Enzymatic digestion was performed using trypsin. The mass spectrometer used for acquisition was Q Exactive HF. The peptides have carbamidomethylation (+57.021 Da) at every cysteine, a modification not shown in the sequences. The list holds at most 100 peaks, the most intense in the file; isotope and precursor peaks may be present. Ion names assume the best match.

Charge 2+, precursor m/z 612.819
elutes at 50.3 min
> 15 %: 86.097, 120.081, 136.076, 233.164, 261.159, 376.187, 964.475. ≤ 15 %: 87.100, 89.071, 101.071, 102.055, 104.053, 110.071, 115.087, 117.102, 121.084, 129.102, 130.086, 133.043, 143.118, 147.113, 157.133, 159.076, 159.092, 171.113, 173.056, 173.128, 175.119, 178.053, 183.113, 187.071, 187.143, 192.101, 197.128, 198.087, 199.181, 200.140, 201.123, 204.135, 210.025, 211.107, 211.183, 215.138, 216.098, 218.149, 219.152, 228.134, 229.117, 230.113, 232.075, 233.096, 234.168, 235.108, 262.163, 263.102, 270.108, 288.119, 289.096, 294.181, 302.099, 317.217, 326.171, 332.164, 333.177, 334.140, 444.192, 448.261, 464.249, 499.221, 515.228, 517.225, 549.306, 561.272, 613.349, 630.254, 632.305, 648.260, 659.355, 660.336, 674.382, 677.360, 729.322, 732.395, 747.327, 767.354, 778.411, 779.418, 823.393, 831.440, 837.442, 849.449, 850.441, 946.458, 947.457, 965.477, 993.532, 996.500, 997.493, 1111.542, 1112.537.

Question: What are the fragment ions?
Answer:
147.113: y1
218.149: y2
317.217: y3
448.261: y4
549.306: y5
677.360: y6
778.411: y7
849.449: y8
964.475: y9
1111.542: y10
261.159: b2
376.187: b3
129.102: y1-H2O
130.086: y1-NH3
200.140: y2-H2O
201.123: y2-NH3
659.355: y6-H2O
660.336: y6-NH3
831.440: y8-H2O
946.458: y9-H2O
233.164: a2
143.118: internal-VA-CO
159.076: internal-DA-CO
171.113: internal-VA
187.071: internal-DA
230.113: internal-TQ
233.096: internal-TM
235.108: internal-FD-CO
263.102: internal-FD
270.108: internal-DAT-H2O
288.119: internal-DAT
332.164: internal-TMV
334.140: internal-FDA
86.097: imm(L/I)
101.071: imm(Q)
104.053: imm(M)
120.081: imm(F)
87.100: imm(L/I) M+1
121.084: imm(F) M+1
219.152: y2 M+1
234.168: a2 M+1
262.163: b2 M+1
779.418: y7 M+1
947.457: y9-H2O M+1
965.477: y9 M+1
1112.537: y10 M+1

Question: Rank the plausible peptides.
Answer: LFDATQTMVAK - very high, 99%

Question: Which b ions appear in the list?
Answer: b2 and b3.

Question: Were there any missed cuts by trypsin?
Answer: The peptide contains none.